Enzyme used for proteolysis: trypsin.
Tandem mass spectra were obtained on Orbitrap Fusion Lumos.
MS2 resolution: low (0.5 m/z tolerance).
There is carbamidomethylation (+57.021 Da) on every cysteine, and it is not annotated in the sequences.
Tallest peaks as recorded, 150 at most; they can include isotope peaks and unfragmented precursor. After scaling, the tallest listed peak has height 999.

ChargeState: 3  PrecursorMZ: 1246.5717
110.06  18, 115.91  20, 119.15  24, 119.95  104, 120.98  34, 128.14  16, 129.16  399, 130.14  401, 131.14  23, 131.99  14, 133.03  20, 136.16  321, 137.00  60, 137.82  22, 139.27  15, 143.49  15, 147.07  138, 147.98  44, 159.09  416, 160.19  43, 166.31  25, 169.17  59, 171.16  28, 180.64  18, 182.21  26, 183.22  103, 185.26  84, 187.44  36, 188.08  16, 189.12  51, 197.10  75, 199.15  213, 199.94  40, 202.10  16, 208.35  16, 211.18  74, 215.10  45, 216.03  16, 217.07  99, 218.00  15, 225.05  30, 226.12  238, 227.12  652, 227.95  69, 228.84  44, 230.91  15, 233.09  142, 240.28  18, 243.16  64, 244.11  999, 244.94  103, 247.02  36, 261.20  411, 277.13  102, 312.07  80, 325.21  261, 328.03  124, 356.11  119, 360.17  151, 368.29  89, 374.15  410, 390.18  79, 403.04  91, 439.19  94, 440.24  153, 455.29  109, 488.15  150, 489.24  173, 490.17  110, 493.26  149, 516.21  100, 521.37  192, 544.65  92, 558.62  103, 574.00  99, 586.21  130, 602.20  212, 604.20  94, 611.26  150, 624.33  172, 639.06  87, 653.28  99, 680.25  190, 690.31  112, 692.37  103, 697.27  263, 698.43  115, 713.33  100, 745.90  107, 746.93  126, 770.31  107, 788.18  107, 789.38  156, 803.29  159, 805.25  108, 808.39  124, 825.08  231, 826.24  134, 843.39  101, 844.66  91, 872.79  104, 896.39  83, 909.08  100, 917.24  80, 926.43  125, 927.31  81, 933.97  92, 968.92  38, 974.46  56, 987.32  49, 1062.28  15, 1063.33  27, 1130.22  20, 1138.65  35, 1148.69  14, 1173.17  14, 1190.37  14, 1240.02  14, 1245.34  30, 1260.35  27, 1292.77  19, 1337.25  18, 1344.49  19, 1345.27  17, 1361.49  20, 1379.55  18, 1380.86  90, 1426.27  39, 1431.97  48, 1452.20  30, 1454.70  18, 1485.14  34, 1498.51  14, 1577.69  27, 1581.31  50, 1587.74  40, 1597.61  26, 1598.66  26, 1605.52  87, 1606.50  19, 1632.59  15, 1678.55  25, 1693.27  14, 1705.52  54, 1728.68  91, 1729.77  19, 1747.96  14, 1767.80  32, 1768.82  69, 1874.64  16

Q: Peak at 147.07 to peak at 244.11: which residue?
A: It works out to 97.04, which fits proline (P) (residue mass 97.05).

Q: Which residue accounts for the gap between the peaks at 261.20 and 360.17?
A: Gap 98.97: valine (V), residue mass 99.07.

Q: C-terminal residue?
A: That is lysine (K).

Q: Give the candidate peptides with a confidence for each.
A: YPVKPEEMDWSELYPEFFAPLTQNQSHDDPK
How sure: 99%
Could also be: -

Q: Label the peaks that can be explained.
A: 244.11 y2, 227.12 y2-NH3, 159.09 immonium W, 261.20 b2, 130.14 y1-NH3, 129.16 y1-H2O, 136.16 immonium Y, 697.27 b6-NH3, 226.12 y2-H2O, 680.25 y6-H2O, 360.17 b3, 611.26 y5, 488.15 b4 or b8^2, 233.09 a2, 147.07 y1, 808.39 y7-H2O, 690.31 y12^2, 119.95 immonium F, 872.79 y15^2, 843.39 b7, 243.16 b2-H2O, 974.46 b8, 1587.74 b13-NH3, 1767.80 b14, 1577.69 y26^2, 1597.61 y14, 1598.66 y14 iso1, 110.06 immonium H